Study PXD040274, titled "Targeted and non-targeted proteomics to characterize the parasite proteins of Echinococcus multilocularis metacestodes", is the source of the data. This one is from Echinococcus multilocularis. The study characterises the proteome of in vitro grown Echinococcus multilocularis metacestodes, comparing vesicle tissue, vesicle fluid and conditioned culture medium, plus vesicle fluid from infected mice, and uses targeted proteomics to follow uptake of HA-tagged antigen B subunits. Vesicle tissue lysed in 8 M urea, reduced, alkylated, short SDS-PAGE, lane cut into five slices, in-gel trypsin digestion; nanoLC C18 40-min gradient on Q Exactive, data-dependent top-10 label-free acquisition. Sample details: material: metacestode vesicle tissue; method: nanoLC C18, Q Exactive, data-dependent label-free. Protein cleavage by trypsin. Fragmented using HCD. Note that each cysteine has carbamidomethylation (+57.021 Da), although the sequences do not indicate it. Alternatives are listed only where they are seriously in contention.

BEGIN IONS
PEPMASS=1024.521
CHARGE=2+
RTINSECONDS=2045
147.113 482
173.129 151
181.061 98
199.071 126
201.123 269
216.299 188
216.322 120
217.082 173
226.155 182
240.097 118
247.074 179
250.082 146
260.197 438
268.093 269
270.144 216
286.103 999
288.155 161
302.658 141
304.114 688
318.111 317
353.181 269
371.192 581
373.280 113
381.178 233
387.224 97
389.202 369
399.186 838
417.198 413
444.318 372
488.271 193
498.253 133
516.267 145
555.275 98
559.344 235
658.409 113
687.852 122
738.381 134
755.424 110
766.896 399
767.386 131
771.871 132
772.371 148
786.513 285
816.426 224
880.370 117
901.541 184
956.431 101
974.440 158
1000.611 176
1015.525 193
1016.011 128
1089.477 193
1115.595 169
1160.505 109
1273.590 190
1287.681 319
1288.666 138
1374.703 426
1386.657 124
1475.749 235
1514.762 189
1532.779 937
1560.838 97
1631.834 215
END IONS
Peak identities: 147.11 (y1 +K); 260.20 (y2 +I); 373.28 (y3 +L); 444.32 (y4 +A); 559.34 (y5 +D); 658.41 (y6 +V); 786.51 (y7 +K); 901.54 (y8 +D); 1000.61 (y9 +V); 1287.68 (y12 +GDD); 1374.70 (y13 +S); 687.85 (y13²⁺); 1475.75 (y14 +T); 738.38 (y14²⁺); 1532.78 (y15 +G); 766.90 (y15²⁺); 1631.83 (y16 +V); 816.43 (y16²⁺); 217.08 (b2 +ES); 304.11 (b3 +S); 417.20 (b4 +L); 516.27 (b5 +V); 1514.76 (y15-H2O); 199.07 (b2-H2O); 286.10 (b3-H2O); 399.19 (b4-H2O); 498.25 (b5-H2O); 555.28 (b6-H2O); 389.20 (a4); 488.27 (a5); 1015.53 (p-H2O²⁺); 1016.01 (p-NH3²⁺); 173.13 (internal-SL-CO); 201.12 (internal-SL); 270.14 (internal-SSL-H2O); 288.16 (internal-SSL); 387.22 (internal-SSLV)
Candidates:
#1 ESSLVGTSGDDVDKVDALIK	secure, 99%
PTMs: none
Share of listed intensity explained: 70%
Backbone bonds with an ion: 16 of 19
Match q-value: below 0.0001
Protein match: Spectrin alpha actinin (EmuJ_000151600, A0A087VZH0)
Protein positions: 1427-1446
Organism: Echinococcus multilocularis